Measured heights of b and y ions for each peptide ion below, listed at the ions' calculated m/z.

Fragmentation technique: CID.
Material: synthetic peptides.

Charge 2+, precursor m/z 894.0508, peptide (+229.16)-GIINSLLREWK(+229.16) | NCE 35
287.192 27 b(1)
376.276 58 y(1)
400.276 59 b(2)
480.795 2 y(5)++
513.360 35 b(3)
537.337 5 y(6)++
548.856 13 b(8)++
562.355 100 y(2)
580.853 16 y(7)++
613.377 23 b(9)++
627.403 47 b(4)
637.875 10 y(8)++
691.398 61 y(3)
694.417 14 y(9)++
706.417 35 b(10)++
714.435 37 b(5)
750.959 18 y(10)++
827.519 49 b(6)
847.499 47 y(4)
940.603 39 b(7)
960.583 33 y(5)
1073.667 25 y(6)
1096.704 33 b(8)
1160.699 40 y(7)
1225.747 60 b(9)
1274.742 54 y(8)
1387.826 57 y(9)
1411.826 30 b(10)
1500.910 11 y(10)

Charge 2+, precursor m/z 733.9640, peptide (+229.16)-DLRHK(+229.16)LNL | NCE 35
345.197 5 b(1)
505.327 13 y(6)++
554.853 5 b(5)++
561.869 100 y(7)++
611.395 5 b(6)++
614.382 4 b(3)
668.417 26 b(7)++
716.487 12 y(4)
853.546 9 y(5)
1009.647 1 y(6)
1122.731 5 y(7)

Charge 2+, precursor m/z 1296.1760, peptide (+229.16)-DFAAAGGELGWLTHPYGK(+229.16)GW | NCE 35
492.266 5 b(2)
563.303 11 b(3)
619.377 4 y(3)
634.340 13 b(4)
676.398 16 y(4)
705.377 13 b(5)
737.396 10 y(10)++
762.398 8 b(6)
819.420 6 b(7)
822.448 1 y(12)++
839.461 13 y(5)
915.480 1 y(14)++
936.514 100 y(6)
943.991 2 y(15)++
948.462 27 b(8)
979.510 3 y(16)++
1015.028 2 y(17)++
1050.547 2 y(18)++
1061.547 17 b(9)
1073.573 16 y(7)
1118.568 16 b(10)
1124.081 18 y(19)++
1165.620 19 b(18)++
1174.621 22 y(8)
1194.131 16 b(19)++
1304.647 11 b(11)
1417.731 20 b(12)
1473.784 8 y(10)
1518.779 13 b(13)
1530.806 17 y(11)
1643.890 11 y(12)
1655.838 26 b(14)
1772.932 2 y(13)
1829.954 4 y(14)
1886.975 10 y(15)
1915.954 4 b(16)
1958.012 5 y(16)
1972.975 2 b(17)

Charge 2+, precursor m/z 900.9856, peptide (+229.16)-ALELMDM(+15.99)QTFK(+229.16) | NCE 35
301.207 30 b(1)
376.276 47 y(1)
414.291 32 b(2)
523.344 38 y(2)
543.334 100 b(3)
573.280 3 y(7)++
624.392 32 y(3)
656.418 90 b(4)
694.344 3 y(9)++
750.886 2 y(10)++
752.450 18 y(4)
787.459 72 b(5)
902.485 12 b(6)
1014.513 38 y(6)
1049.521 12 b(7)
1145.553 33 y(7)
1177.579 15 b(8)
1258.637 42 y(8)
1278.627 17 b(9)
1387.680 20 y(9)
1425.696 20 b(10)
1500.764 18 y(10)

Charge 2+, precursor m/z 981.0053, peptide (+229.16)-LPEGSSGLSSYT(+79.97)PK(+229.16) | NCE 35
343.254 11 b(1)
376.276 14 y(1)
473.328 100 y(2)
569.350 4 b(3)
626.371 6 b(4)
654.343 2 y(3)
713.403 3 b(5)
761.355 13 y(12)++
800.435 5 b(6)
809.882 8 y(13)++
817.406 4 y(4)
857.457 3 b(7)
904.438 4 y(5)
970.541 5 b(8)
991.470 2 y(6)
1057.573 4 b(9)
1144.605 3 b(10)
1161.575 2 y(8)
1248.607 2 y(9)
1307.668 4 b(11)
1335.640 2 y(10)
1392.661 24 y(11)
1488.682 2 b(12)
1521.703 8 y(12)
1585.735 5 b(13)
1618.756 6 y(13)

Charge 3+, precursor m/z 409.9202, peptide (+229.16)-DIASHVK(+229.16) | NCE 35
306.705 20 y(3)++
345.197 12 b(1)
350.221 7 y(4)++
376.276 88 y(1)
377.208 100 b(5)++
385.740 2 y(5)++
426.742 24 b(6)++
442.282 17 y(6)++
458.281 4 b(2)
475.344 77 y(2)
529.318 17 b(3)
612.403 2 y(3)
616.350 41 b(4)
753.409 5 b(5)

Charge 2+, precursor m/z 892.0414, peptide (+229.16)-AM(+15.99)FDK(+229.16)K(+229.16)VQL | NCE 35
301.207 6 b(1)
358.747 1 y(4)++
448.243 3 b(2)
534.302 2 b(5)++
537.376 100 y(5)++
594.889 2 y(6)++
595.311 3 b(3)
668.424 6 y(7)++
710.338 65 b(4)
712.931 20 b(6)++
716.487 19 y(4)
741.941 6 y(8)++
762.465 51 b(7)++
826.494 70 b(8)++
1067.596 6 b(5)
1073.745 90 y(5)
1188.772 6 y(6)
1335.840 6 y(7)
1482.875 3 y(8)

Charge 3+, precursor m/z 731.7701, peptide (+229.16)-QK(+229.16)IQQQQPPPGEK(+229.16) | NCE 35
330.200 5 y(4)++
376.276 5 y(1)
378.726 11 y(5)++
414.789 1 b(3)++
427.253 15 y(6)++
478.818 3 b(4)++
505.318 1 y(2)
542.848 6 b(5)++
562.340 4 y(3)
606.877 18 b(6)++
659.393 16 y(4)
670.906 100 b(7)++
715.487 3 b(2)
719.433 5 b(8)++
756.445 15 y(5)
767.959 1 b(9)++
828.571 2 b(3)
853.498 42 y(6)
909.517 2 b(12)++
918.541 1 y(12)++
956.629 2 b(4)
981.557 1 y(7)
1212.746 2 b(6)
1340.805 13 b(7)

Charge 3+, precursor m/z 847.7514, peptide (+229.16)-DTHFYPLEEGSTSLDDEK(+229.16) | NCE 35
292.156 1 b(3)++
345.197 8 b(1)
365.690 9 b(4)++
376.276 23 y(1)
446.245 3 b(2)
447.221 19 b(5)++
468.248 1 y(6)++
495.748 9 b(6)++
505.318 30 y(2)
518.772 3 y(7)++
552.290 13 b(7)++
562.288 3 y(8)++
583.304 16 b(3)
590.798 4 y(9)++
616.811 34 b(8)++
620.345 34 y(3)
655.320 4 y(10)++
681.332 43 b(9)++
709.843 30 b(10)++
719.841 5 y(11)++
730.372 32 b(4)
735.372 71 y(4)
753.359 25 b(11)++
776.383 4 y(12)++
803.883 16 b(12)++
824.909 77 y(13)++
893.435 100 b(5)
903.941 14 b(14)++
906.441 18 y(14)++
935.488 54 y(6)
961.454 35 b(15)++
990.488 4 b(6)
1018.968 14 b(16)++
1036.536 27 y(7)
1083.489 34 b(17)++
1099.029 4 y(17)++
1103.572 9 b(7)
1123.568 15 y(8)
1180.589 24 y(9)
1232.615 8 b(8)
1309.632 10 y(10)
1361.657 4 b(9)
1418.679 3 b(10)
1438.675 5 y(11)
1505.711 1 b(11)
1648.812 4 y(13)

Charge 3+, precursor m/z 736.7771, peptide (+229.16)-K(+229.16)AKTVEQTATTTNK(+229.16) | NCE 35
329.736 1 b(2)++
376.276 30 y(1)
432.753 6 y(6)++
444.308 2 b(4)++
490.319 37 y(2)
493.842 1 b(5)++
547.306 5 y(8)++
558.363 2 b(6)++
587.428 5 b(1)
591.366 92 y(3)
611.827 4 y(9)++
622.392 4 b(7)++
658.465 3 b(2)
661.362 4 y(10)++
692.414 5 y(4)
708.435 17 b(9)++
758.959 1 b(10)++
775.933 1 y(12)++
786.560 4 b(3)
809.482 100 b(11)++
811.452 2 y(13)++
860.006 30 b(12)++
864.499 3 y(6)
887.608 2 b(4)
917.028 20 b(13)++
986.676 2 b(5)
1115.719 1 b(6)
1243.777 3 b(7)
1344.825 2 b(8)